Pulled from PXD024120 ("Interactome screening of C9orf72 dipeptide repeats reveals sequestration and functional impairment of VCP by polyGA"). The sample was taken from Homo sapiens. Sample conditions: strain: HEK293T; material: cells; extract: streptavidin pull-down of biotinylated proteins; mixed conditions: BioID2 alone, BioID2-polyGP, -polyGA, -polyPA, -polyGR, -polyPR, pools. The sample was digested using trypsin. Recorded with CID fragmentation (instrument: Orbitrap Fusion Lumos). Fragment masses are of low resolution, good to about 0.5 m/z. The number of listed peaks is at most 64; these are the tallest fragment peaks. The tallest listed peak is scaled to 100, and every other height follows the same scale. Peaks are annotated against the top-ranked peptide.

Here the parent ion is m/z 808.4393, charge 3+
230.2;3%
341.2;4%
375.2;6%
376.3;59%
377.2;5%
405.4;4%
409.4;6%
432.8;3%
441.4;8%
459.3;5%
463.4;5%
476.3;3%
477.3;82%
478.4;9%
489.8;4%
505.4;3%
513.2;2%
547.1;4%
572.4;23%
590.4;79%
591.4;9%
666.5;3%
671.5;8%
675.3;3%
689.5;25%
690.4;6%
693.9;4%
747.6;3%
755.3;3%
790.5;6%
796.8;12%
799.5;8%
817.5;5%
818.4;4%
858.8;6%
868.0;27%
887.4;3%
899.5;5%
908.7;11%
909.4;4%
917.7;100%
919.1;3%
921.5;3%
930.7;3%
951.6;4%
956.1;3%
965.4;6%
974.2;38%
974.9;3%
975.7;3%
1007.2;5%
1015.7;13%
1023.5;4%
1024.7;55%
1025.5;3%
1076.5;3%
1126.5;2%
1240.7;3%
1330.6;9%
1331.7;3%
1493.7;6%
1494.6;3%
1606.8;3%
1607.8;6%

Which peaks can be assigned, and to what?
- y(1) +K[+229.1629], 376.3
- y(2) +T, 477.3
- y(3) +L, 590.4
- y(4) +V, 689.5
- y(5) +Q, 817.5
- y(5)^2, 409.4
- y(6) +L, 930.7
- b(9), 965.4
- b(12) +HEV, 1330.6
- b(13) +Y, 1493.7
- b(14) +L, 1606.8
- b(15)^2 +Q, 868.0
- b(16)^2 +V, 917.7
- b(17)^2 +L, 974.2
- b(18)^2 +T, 1024.7
- y(2)-H2O, 459.3
- y(3)-H2O, 572.4
- y(4)-H2O, 671.5
- y(5)-H2O, 799.5
- y(7)-NH3, 1076.5
- b(16)-H2O^2, 908.7
- b(18)-H2O^2, 1015.7
- y(1) iso1, 377.2
- y(2) iso1, 478.4
- y(3) iso1, 591.4
- y(4) iso1, 690.4
- b(12) iso1, 1331.7
- b(13) iso1, 1494.6

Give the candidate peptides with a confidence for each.
NDSSFLSTLHEVYLQVLTK[+229.1629] [confident, 99%]

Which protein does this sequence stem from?
mRNA-decapping enzyme 1A (DCP1A, Q9NPI6), residues 557 to 575.

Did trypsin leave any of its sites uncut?
None were missed.